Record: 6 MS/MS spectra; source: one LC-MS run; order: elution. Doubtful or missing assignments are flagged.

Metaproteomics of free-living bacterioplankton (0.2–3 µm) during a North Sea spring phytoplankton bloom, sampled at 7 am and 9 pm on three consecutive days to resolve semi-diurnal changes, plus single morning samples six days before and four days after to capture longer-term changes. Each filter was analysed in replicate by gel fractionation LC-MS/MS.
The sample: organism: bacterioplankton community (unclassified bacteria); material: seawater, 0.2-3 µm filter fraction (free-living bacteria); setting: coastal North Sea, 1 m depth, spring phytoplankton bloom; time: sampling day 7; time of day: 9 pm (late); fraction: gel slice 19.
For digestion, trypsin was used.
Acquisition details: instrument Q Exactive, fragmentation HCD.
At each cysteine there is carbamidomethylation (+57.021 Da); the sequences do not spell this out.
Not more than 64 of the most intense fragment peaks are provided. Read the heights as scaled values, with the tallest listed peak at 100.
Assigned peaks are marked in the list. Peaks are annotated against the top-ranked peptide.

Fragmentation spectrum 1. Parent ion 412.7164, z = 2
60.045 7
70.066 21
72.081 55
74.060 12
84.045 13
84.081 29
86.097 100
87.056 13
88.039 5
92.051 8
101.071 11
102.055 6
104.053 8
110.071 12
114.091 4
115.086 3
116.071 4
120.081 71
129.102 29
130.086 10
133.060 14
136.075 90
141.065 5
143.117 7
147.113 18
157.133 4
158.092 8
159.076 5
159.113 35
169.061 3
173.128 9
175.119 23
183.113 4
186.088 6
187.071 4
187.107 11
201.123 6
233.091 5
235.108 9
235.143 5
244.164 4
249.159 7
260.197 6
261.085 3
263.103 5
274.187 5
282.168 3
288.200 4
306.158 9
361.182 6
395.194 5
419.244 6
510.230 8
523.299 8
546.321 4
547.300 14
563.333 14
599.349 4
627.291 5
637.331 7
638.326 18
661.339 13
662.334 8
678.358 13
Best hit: none found
Neutral mass: 823.418 Da

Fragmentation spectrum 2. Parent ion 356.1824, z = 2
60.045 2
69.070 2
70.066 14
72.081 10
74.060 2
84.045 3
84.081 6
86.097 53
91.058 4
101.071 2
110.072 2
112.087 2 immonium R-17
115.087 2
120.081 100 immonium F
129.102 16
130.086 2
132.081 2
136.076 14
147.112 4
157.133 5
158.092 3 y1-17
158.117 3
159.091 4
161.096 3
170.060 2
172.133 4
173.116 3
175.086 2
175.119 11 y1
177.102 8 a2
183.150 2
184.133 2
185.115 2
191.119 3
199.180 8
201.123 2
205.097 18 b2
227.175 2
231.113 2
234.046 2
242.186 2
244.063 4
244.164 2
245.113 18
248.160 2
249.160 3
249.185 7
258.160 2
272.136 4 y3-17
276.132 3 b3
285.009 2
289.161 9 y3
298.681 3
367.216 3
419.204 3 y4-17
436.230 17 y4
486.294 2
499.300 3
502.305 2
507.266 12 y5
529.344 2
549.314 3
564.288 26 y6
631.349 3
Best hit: FGAFGGR [0.80]
Neutral mass: 710.350 Da

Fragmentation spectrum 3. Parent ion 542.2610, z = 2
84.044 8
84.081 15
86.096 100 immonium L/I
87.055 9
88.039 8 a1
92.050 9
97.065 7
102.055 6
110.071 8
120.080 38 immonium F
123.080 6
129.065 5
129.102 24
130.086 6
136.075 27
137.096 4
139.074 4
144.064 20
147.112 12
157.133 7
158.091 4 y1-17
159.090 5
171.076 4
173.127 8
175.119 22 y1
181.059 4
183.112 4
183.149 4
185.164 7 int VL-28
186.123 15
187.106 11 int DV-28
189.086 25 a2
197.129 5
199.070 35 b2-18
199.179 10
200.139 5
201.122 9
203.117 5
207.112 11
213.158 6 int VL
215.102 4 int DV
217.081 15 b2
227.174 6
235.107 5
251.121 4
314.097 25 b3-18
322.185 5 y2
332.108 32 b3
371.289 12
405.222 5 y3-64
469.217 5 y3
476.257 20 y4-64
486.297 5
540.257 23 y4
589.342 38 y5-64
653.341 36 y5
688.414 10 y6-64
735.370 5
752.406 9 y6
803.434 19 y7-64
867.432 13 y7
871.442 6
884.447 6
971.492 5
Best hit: DTDVLAM(ox)FR [0.98]
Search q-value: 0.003
Neutral mass: 1082.507 Da

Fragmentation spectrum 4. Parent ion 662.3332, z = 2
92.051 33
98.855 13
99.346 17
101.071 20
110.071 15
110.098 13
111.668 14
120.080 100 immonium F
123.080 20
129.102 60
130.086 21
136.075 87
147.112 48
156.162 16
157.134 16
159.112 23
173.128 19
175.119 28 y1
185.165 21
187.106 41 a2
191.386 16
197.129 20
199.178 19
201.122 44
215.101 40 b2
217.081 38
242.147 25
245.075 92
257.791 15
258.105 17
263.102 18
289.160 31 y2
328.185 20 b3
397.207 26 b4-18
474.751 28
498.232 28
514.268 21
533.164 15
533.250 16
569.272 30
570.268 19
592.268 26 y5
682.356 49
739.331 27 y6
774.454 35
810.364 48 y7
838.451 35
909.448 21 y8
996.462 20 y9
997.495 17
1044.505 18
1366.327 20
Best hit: DVLSVAFSTDNR [0.95]
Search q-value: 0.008
Neutral mass: 1322.652 Da

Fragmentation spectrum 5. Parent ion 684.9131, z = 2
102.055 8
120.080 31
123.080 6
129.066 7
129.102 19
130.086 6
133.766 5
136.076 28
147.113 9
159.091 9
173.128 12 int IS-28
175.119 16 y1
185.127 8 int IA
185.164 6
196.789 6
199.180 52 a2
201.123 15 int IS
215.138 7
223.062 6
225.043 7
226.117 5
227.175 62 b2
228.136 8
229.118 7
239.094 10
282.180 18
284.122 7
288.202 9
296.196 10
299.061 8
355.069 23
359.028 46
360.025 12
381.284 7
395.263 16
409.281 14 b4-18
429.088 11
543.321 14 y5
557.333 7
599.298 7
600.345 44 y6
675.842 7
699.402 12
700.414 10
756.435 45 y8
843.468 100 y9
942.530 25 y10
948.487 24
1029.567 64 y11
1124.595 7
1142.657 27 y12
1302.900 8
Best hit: LLISVSGVGPSIAR [0.99]
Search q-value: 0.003
Neutral mass: 1367.812 Da

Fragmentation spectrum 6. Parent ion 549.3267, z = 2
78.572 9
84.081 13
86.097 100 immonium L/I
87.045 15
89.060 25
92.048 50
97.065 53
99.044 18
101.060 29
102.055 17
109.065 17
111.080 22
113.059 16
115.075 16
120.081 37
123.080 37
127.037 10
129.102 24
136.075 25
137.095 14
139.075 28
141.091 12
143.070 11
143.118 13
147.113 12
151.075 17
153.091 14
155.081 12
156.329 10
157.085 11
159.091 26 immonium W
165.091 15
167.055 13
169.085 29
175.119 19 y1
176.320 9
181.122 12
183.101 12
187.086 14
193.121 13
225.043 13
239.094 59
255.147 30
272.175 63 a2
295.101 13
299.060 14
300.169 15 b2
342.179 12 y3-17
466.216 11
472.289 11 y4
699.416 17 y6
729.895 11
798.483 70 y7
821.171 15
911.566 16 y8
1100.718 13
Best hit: WIVNLLPSR [0.80]
Neutral mass: 1096.639 Da